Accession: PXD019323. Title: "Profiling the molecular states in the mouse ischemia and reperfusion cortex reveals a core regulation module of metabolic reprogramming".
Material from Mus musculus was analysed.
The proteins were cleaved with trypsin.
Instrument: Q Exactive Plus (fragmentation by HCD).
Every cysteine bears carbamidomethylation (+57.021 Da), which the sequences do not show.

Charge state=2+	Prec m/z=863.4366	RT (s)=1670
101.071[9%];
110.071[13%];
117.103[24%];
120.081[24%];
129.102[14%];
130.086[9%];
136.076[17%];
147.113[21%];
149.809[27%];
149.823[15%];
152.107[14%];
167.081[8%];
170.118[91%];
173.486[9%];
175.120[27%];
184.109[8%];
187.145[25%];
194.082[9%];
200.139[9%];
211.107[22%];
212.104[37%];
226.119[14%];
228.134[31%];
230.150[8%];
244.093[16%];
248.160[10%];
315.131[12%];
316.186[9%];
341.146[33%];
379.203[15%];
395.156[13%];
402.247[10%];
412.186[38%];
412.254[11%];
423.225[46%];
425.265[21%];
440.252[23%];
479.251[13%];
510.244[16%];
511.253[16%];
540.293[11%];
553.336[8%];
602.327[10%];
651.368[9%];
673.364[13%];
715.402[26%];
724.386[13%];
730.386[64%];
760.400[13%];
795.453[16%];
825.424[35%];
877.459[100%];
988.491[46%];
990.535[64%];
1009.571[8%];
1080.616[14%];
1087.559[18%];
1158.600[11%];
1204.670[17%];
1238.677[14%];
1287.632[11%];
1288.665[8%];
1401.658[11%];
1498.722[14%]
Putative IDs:
* VQPNEAVYTK[+86.0368]MMTK [probable]
Theoretical neutral mass: 1724.8477 Da
Precursor mass error: +6.3 ppm
Bonds covered: 12 of 13
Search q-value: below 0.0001
Residues the ladder does not order: V1-Q2
Labelled peaks: 147.113 -> y1, 248.160 -> y2, 379.203 -> y3, 510.244 -> y4, 724.386 -> y5, 825.424 -> y6, 988.491 -> y7, 1087.559 -> y8, 1158.600 -> y9, 1287.632 -> y10, 1401.658 -> y11, 1498.722 -> y12, 228.134 -> b2, 129.102 -> y1-H2O, 130.086 -> y1-NH3, 230.150 -> y2-H2O, 211.107 -> b2-NH3, 200.139 -> a2, 315.131 -> int(NEA), 341.146 -> int(PNE), 412.186 -> int(PNEA), 479.251 -> int(YTK[+86.0368]), 511.253 -> int(PNEAV), 101.071 -> Imm-Q, 136.076 -> Imm-Y